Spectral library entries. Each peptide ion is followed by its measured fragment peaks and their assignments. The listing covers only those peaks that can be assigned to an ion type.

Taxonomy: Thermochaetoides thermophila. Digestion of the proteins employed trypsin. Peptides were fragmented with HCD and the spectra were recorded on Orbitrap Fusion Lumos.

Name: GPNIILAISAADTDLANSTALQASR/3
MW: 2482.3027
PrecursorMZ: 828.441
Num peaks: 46
185.128 5 internal LA
212.102 7 internal PN
217.081 5 internal DT
230.113 5 internal SAA
262.150 13 y(2)
269.124 16 b(3)
298.212 5 internal ILA
325.186 10 internal PNI
332.108 6 internal DTD
333.187 25 y(3)
345.140 9 internal SAAD
354.213 28 a(4)
382.208 29 b(4)
403.145 7 internal ADTD
438.271 5 internal PNII
461.246 29 y(4)
467.296 16 a(5)
478.265 15 b(5)-NH3
495.292 26 b(5)
574.330 34 y(5)
580.381 10 a(6)
591.349 6 b(6)-NH3
608.376 22 b(6)
645.367 38 y(6)
651.419 6 a(7)
662.387 9 b(7)-NH3
679.413 35 b(7)
746.415 46 y(7)
764.503 6 a(8)
775.471 9 b(8)-NH3
792.496 29 b(8)
833.446 48 y(8)
879.528 8 b(9)
929.473 11 y(9)-H2O
930.465 20 y(9)-NH3
947.489 100 y(9)
1000.515 6 y(10)-H2O
1001.501 23 y(10)-NH3
1018.526 67 y(10)
1114.584 7 y(11)-NH3
1131.610 14 y(11)
1246.637 12 y(12)
1347.682 7 y(13)
1352.703 15 b(14)
1462.710 10 y(14)
1533.746 7 y(15)
P(correct): 0.99